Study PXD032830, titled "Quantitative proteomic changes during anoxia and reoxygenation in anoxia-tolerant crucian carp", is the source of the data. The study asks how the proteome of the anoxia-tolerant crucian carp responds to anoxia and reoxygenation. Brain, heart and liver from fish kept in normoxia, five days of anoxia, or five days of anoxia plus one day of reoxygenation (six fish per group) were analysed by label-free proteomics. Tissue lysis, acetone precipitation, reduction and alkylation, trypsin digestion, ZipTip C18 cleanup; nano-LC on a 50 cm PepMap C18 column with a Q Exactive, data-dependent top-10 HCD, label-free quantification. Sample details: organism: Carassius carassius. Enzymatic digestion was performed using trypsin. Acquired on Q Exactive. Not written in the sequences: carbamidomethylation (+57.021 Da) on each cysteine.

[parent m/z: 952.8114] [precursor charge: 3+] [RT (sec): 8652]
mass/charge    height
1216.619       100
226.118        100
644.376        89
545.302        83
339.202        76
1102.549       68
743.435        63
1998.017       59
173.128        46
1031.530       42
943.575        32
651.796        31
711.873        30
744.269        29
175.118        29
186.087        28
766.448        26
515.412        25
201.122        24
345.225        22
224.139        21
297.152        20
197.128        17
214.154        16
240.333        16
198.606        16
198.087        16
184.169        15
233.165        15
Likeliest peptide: EGTDSSQGIPQLISNINACQVVAEAVR, 90%
Modified residues: only the fixed ones
Theoretical neutral mass: 2855.4083 Da
Share of listed intensity explained: 69%
Bond coverage: 8 of 26
Measured neutral mass: 2855.412 Da
Order not fixed by the main ion series: E1-I16, C19-Q20, A23-E24, A25-V26
Ion assignments: 173.13 is internal IS-CO, 175.12 is y1, 186.09 is internal QG, 201.12 is internal IS, 226.12 is internal PQ, 339.20 is internal IPQ, 345.23 is y3, 545.30 is y5, 644.38 is y6, 743.44 is y7, 744.27 is b8-H2O, 1031.53 is y9, 1102.55 is y10, 1216.62 is y11